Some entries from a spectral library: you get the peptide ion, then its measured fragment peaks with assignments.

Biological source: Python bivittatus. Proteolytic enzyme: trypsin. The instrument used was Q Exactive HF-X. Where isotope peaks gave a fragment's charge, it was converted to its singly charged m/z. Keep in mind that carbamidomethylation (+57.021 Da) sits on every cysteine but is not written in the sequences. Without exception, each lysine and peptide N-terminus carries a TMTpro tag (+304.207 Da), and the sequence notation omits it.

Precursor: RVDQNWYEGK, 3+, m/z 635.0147
{136.076, 251} "imm(Y)"
{159.092, 500} "imm(W)"
{175.119, 98}
{230.170, 219}
{233.180, 112}
{288.204, 106}
{305.215, 164} "tag ion"
{347.203, 101}
{451.320, 207} "y(1)"
{508.342, 465} "y(2)"
{514.274, 125}
{603.427, 111}
{637.385, 342} "y(3)"
{658.385, 104} "b(3)-NH3"
{675.411, 999} "b(3)"
{800.451, 229} "y(4)"
{803.470, 92} "b(4)"
{889.518, 144} "a(5)"
{900.487, 175} "b(5)-NH3"
{917.514, 398} "b(5)"
{1075.598, 580} "a(6)"
{1103.593, 285} "b(6)"
{1107.686, 137}
{1108.590, 101}
{1238.661, 225} "a(7)"
{1266.656, 186} "b(7)"
{1268.823, 209}
{1367.704, 133} "a(8)"
{1395.699, 249} "b(8)"
{1452.719, 93} "b(9)"
{1574.770, 190}
{1580.757, 376}
{1588.783, 272}
{1592.797, 293}
{1609.755, 93}
{1673.869, 91}
{1729.888, 172}
{1741.894, 425}
{1746.911, 864}
{1903.036, 530} "p"
Match confidence: secure

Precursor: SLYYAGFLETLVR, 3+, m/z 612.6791
{110.072, 42}
{119.049, 57}
{120.081, 518} "imm(F)"
{136.076, 999} "imm(Y)"
{175.119, 191} "y(1)"
{177.102, 66}
{215.139, 39} "int(TL)"
{233.165, 80}
{243.134, 36} "int(LE)"
{257.161, 47} "y(2)-NH3"
{274.187, 47} "y(2)"
{387.271, 50} "y(3)"
{392.246, 143} "b(1)"
{477.336, 51} "a(2)"
{483.271, 39}
{487.321, 39} "b(2)-H2O"
{488.319, 226} "y(4)"
{505.331, 393} "b(2)"
{506.276, 39}
{552.954, 47}
{574.856, 39}
{576.369, 45}
{584.877, 249}
{602.885, 41}
{617.362, 394} "y(5)"
{640.398, 122} "a(3)"
{668.394, 866} "b(3)"
{730.445, 332} "y(6)"
{803.462, 79} "a(4)"
{831.457, 316} "b(4)"
{877.518, 44} "y(7)"
{878.518, 98}
{902.494, 81} "b(5)"
{934.535, 220} "y(8)"
{935.539, 315}
{959.514, 116} "b(6)"
{960.519, 152}
{965.534, 48}
{1005.571, 211} "y(9)"
{1168.636, 42} "y(10)"
Match confidence: secure

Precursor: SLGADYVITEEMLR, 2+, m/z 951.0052
{136.076, 21} "imm(Y)"
{175.119, 95} "y(1)"
{230.170, 68}
{305.214, 55} "tag ion"
{323.225, 44}
{376.251, 30}
{392.246, 97} "b(1)"
{417.161, 37}
{419.243, 50} "y(3)"
{505.330, 39} "b(2)"
{548.285, 51} "y(4)"
{562.351, 23} "b(3)"
{638.346, 26}
{748.415, 100} "b(5)"
{778.376, 27} "y(6)"
{881.431, 38}
{911.479, 88} "b(6)"
{994.515, 25}
{1010.548, 105} "b(7)"
{1020.582, 61}
{1123.632, 51} "b(8)"
{1153.591, 252} "y(9)"
{1189.579, 33}
{1264.673, 48}
{1269.621, 37}
{1340.654, 21}
{1397.680, 77}
{1510.761, 60}
{1526.766, 21}
{1597.797, 41}
{1669.831, 26}
{1672.841, 50}
{1702.859, 23}
{1723.848, 38}
{1727.860, 128}
{1740.867, 247}
{1745.882, 919}
{1773.874, 67}
{1883.990, 53}
{1902.002, 999}
Match confidence: secure

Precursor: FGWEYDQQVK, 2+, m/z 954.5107
{230.170, 254}
{232.177, 51}
{233.180, 111}
{305.214, 197} "tag ion"
{388.288, 63}
{424.288, 134} "a(1)"
{451.320, 643} "y(1)"
{452.283, 313} "b(1)"
{509.304, 170} "b(2)"
{550.389, 243} "y(2)"
{645.426, 126}
{661.419, 54} "y(3)-NH3"
{667.388, 142} "a(3)"
{678.447, 119} "y(3)"
{695.384, 188} "b(3)"
{789.479, 140} "y(4)-NH3"
{796.429, 53} "a(4)"
{806.506, 254} "y(4)"
{824.426, 354} "b(4)"
{921.532, 137} "y(5)"
{959.496, 52} "a(5)"
{987.489, 137} "b(5)"
{1084.595, 143} "y(6)"
{1102.517, 471} "b(6)"
{1213.640, 99} "y(7)"
{1230.575, 176} "b(7)"
{1247.602, 66}
{1330.635, 53} "a(8)"
{1358.633, 269} "b(8)"
{1399.717, 36} "y(8)"
{1456.741, 92} "y(9)"
{1457.704, 210} "b(9)"
{1603.806, 71}
{1678.853, 65}
{1729.857, 83}
{1734.876, 105}
{1746.877, 420}
{1751.895, 754}
{1889.994, 116}
{1908.015, 999} "p"
Match confidence: secure

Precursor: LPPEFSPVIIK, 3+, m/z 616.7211
{110.072, 54}
{116.071, 32}
{120.081, 526} "imm(F)"
{169.134, 361} "int(PV-CO)"
{185.092, 38} "int(SP)"
{195.113, 36} "int(PP)"
{197.128, 339} "int(PV)"
{199.180, 37}
{217.097, 55} "int(FS-H2O)"
{227.102, 36} "int(PE)"
{230.170, 49}
{233.180, 32}
{235.108, 39} "int(FS)"
{284.160, 61} "int(SPV)"
{305.214, 141} "tag ion"
{310.212, 120} "int(PVI)"
{323.225, 38}
{324.155, 119} "int(PPE)"
{388.288, 58}
{390.304, 128} "a(1)"
{417.296, 32}
{418.298, 999} "b(1)"
{443.228, 32}
{444.760, 44}
{451.320, 698} "y(1)"
{471.224, 63} "int(PPEF)"
{515.351, 216} "b(2)"
{530.260, 41}
{540.245, 160}
{558.256, 135} "int(PPEFS)"
{564.404, 677} "y(2)"
{612.403, 60} "b(3)"
{677.488, 460} "y(3)"
{741.446, 534} "b(4)"
{754.376, 33}
{776.557, 94} "y(4)"
{873.608, 139} "y(5)"
{888.514, 102} "b(5)"
{957.536, 375} "b(6)-H2O"
{975.546, 267} "b(6)"
Match confidence: secure